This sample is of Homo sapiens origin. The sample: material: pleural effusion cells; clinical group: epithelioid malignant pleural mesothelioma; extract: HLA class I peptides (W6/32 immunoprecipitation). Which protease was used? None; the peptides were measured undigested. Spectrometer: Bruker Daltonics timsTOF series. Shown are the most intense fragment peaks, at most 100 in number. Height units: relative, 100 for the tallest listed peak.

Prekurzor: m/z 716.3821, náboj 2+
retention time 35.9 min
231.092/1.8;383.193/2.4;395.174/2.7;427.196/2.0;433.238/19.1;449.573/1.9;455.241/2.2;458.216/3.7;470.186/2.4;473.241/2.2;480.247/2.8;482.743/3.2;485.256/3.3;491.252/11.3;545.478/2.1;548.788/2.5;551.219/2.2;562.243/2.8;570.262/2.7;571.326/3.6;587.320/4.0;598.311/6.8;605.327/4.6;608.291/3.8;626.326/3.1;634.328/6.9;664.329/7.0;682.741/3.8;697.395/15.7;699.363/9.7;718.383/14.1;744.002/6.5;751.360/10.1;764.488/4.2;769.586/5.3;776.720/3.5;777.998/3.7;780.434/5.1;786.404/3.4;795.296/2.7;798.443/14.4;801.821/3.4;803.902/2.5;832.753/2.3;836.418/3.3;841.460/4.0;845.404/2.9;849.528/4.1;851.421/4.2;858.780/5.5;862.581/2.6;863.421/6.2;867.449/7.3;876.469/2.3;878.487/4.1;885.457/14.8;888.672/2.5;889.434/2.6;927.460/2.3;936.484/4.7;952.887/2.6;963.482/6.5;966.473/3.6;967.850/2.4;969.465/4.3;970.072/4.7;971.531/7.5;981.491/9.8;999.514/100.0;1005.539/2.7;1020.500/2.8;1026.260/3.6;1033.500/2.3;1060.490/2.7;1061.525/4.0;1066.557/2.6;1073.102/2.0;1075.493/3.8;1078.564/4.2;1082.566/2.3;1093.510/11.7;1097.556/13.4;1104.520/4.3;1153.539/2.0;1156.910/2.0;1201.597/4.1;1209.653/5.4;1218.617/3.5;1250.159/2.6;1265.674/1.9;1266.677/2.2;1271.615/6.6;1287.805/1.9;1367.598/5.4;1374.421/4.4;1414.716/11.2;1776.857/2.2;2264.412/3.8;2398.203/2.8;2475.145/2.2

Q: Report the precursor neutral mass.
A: Computed: 1430.750 Da. Method: (m/z − 1.00728) × 2.

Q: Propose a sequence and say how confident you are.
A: VERGGVVTSNPLGF (0.99)

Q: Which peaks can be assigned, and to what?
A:
* 433.238 = y4
* 491.252 = b10-H2O++
* 548.788 = b11++
* 605.327 = b12++
* 634.328 = y6
* 697.395 = b7
* 780.434 = b8-H2O
* 798.443 = b8
* 867.449 = b9-H2O
* 885.457 = b9
* 971.531 = a10
* 981.491 = b10-H2O
* 999.514 = b10
* 1078.564 = b11-H2O
* 1209.653 = b12
* 1266.677 = b13

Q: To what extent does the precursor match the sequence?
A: The deviation from the calculated m/z of 716.3832 is -1.5 ppm.

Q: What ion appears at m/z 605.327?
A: m/z 605.327, ion b12++, the first 12 residues (VERGGVVTSNPL), charge 2+.

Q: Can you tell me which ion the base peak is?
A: m/z 999.514 is b10: the first 10 residues (VERGGVVTSN), charge 1+.